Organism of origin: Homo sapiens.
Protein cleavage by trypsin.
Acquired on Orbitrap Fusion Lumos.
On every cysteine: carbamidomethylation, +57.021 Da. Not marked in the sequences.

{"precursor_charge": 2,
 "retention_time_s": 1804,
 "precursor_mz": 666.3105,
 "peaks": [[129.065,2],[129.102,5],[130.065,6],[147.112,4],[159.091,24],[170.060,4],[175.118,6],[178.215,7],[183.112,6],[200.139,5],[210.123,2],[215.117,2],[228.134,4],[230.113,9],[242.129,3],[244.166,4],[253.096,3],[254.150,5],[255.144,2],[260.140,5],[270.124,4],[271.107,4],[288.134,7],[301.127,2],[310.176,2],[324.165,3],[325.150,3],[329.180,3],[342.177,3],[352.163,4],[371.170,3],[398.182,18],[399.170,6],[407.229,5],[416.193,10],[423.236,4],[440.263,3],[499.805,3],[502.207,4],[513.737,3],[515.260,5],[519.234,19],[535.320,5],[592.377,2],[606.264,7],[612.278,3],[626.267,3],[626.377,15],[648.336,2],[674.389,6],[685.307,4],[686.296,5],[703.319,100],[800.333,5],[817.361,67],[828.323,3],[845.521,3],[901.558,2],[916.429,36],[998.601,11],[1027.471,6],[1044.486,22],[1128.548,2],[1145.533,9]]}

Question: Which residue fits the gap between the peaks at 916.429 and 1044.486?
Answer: The separation is 128.057, consistent with glutamine (Q) at residue mass 128.059.

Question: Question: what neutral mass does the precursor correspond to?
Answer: 1330.606 Da, obtained as 2 × (m/z − 1.00728).

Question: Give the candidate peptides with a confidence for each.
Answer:
#1 WTQVNPSPSCR (99%)

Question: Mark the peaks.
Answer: y1+ = 175.118, y4+ = 519.234, y5+ = 606.264, y6+ = 703.319, y6++ = 352.163, y7+ = 817.361, y8+ = 916.429, y9+ = 1044.486, y10+ = 1145.533, b2+ = 288.134, b3+ = 416.193, b4+ = 515.260, y4-NH3+ = 502.207, y6-H2O+ = 685.307, y6-NH3+ = 686.296, y7-NH3+ = 800.333, y9-H2O++ = 513.737, b2-H2O+ = 270.124, b3-H2O+ = 398.182, b3-NH3+ = 399.170, b5-NH3+ = 612.278, a2+ = 260.140, int(QV-CO) = 200.139, int(QV) = 228.134, int(TQ) = 230.113, int(TQV) = 329.180, int(QVN) = 342.177, W immonium = 159.091

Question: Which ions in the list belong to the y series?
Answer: y1, y4, y5, y6, y7, y8, y9 and y10.

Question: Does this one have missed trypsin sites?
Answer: No missed cleavages.